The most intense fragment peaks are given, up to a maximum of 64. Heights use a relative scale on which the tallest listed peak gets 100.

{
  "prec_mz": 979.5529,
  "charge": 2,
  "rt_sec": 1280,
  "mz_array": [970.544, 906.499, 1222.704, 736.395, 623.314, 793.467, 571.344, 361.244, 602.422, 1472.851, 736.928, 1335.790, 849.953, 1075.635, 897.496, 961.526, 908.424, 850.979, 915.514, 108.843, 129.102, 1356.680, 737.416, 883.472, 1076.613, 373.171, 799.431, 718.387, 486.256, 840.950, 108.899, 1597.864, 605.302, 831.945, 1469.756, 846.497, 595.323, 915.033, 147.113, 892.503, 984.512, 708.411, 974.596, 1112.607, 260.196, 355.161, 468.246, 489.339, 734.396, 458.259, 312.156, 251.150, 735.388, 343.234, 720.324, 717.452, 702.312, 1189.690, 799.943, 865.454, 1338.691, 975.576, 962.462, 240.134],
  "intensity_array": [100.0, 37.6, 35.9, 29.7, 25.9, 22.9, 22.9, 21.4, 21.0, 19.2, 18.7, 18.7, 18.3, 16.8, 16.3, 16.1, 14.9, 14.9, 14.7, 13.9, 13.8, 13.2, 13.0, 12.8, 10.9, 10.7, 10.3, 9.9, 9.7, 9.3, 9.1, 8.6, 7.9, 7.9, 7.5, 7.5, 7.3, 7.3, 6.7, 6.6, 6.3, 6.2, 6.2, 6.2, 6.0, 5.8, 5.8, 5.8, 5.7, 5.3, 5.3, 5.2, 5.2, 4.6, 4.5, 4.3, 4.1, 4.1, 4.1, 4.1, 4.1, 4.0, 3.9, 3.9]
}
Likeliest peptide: EKDIHLFTKEDLKTLK (0.99)
Mods: none
Chemical formula: C89H148N22O27
Bonds covered: 15 of 15
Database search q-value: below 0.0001
Taxon: Akkermansia muciniphila
Observed mass: 1957.091 Da
Order not fixed by the main ion series: none
Fragment matches:
ion	m/z
p-H2O²⁺	970.54
b15²⁺	906.50
y10	1222.70
b6	736.40
b5	623.31
y13²⁺	793.47
y3	361.24
y5	602.42
y12	1472.85
y12²⁺	736.93
y11	1335.79
b14²⁺	849.95
y9	1075.64
b15-H2O²⁺	897.50
y14²⁺	850.98
y1-H2O	129.10
b11	1356.68
b7	883.47
b3	373.17
b13²⁺	799.43
b6-H2O	718.39
b4	486.26
b14-H2O²⁺	840.95
b13	1597.86
b5-H2O	605.30
b12	1469.76
y7	846.50
a5	595.32
y15²⁺	915.03
y1	147.11
b8	984.51
y8	974.60
b9	1112.61
y2	260.20
b3-H2O	355.16
b4-H2O	468.25
y4	489.34
a4	458.26
int. IH	251.15
b12²⁺	735.39
y3-H2O	343.23
y6	717.45
b7-H2O	865.45
b2-H2O	240.13

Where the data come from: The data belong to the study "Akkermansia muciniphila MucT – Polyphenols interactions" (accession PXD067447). The sample comes from Akkermansia muciniphila ATCC BAA-835. Conditions of this sample: strain: MucT (ATCC BAA-835); material: cells; medium: basal medium; treatment: vehicle control; time: 21 h. Proteolysis was carried out with trypsin. Spectra were recorded on Orbitrap Exploris 480 using HCD fragmentation.